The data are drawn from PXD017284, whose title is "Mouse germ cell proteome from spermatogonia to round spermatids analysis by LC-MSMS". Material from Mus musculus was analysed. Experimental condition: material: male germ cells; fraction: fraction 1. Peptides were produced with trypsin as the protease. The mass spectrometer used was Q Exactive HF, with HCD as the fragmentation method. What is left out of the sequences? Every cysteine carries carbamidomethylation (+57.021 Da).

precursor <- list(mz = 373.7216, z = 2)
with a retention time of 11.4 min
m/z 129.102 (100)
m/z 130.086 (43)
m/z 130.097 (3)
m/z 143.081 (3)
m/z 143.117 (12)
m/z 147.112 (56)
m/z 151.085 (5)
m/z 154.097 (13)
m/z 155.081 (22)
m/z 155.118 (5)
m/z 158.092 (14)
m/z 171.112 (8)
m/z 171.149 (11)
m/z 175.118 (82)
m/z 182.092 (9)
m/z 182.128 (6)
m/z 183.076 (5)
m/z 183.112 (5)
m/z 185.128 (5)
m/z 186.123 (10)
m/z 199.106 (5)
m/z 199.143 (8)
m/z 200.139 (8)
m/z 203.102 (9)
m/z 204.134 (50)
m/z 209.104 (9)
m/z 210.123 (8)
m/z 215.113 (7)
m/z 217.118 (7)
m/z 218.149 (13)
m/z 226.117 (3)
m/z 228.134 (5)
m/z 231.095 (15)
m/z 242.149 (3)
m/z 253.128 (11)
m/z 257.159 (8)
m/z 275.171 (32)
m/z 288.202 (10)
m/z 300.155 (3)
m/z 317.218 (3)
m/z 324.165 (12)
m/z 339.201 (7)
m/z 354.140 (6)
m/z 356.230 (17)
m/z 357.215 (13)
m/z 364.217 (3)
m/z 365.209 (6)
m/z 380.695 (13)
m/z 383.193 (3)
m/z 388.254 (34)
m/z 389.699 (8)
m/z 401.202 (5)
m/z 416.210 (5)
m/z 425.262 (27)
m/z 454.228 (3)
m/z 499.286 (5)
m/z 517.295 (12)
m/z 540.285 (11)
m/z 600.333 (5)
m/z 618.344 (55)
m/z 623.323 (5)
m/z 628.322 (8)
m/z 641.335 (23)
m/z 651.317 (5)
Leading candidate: KTELGAK
Confidence: very high
PTMs: none
Elemental formula: C32H59N9O11
Monoisotopic mass: 745.4334 Da
Explained intensity: 42%
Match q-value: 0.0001
Source protein: Eukaryotic translation initiation factor 3 subunit A (Eif3a, P23116)
Residues: 645-651
Protein's organism: Mus musculus
Measured neutral mass: 745.429 Da
Residues whose order the peaks leave open: none
Ions assigned:
y1-H2O 129.102
y1-NH3 130.086
y1 147.112
y2-H2O 200.139
y2 218.149
int. LGA 242.149
y3-H2O 257.159
y3 275.171
int. ELG 300.155
p-NH3 2+ 365.209
y4 388.254
int. TELG 401.202
y5-H2O 499.286
y5 517.295
b6 600.333
y6 618.344